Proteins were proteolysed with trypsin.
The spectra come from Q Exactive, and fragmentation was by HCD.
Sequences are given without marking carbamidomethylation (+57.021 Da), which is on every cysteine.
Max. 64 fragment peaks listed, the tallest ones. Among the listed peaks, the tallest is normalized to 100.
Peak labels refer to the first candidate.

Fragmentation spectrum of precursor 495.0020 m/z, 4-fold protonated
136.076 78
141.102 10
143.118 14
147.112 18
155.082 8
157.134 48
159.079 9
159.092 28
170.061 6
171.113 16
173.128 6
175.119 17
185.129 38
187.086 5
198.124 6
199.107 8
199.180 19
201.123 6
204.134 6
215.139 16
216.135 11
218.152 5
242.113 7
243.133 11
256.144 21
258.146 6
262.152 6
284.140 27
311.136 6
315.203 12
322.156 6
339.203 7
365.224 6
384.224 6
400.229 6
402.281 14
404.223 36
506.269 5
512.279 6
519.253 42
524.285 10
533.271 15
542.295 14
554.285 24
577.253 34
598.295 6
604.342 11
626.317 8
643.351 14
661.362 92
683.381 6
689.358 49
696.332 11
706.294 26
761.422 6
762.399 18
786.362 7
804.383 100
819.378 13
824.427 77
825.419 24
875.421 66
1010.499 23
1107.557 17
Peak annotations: 147.11 [y1 +K]; 402.28 [y3 +RV]; 604.34 [y5 +SD]; 661.36 [y6 +G]; 824.43 [y7 +Y]; 1010.50 [y8 +W]; 1107.56 [y9 +P]; 554.29 [y9++]; 626.32 [y11++ +GS]; 159.08 [b2 +AS]; 384.22 [b4 +KP]; 542.30 [b6 +TG]; 643.35 [y6-H2O]; 524.29 [b6-H2O]; 242.11 [internal-GPS]; 136.08 [imm Y]; 159.09 [imm W]
Candidate: ASKPTGPSGSPWYGSDRVK (99%)
Mods: none
Theoretical neutral mass: 1975.9752 Da
Error: +1.9 ppm
Share of listed intensity explained: 35%
Backbone bonds with an ion: 11 of 18
Precursor neutral mass: 1975.979 Da
Residues whose order the peaks leave open: A1-S2, K3-P4, T5-G6, P7-S8, G9-S10, S15-D16, R17-V18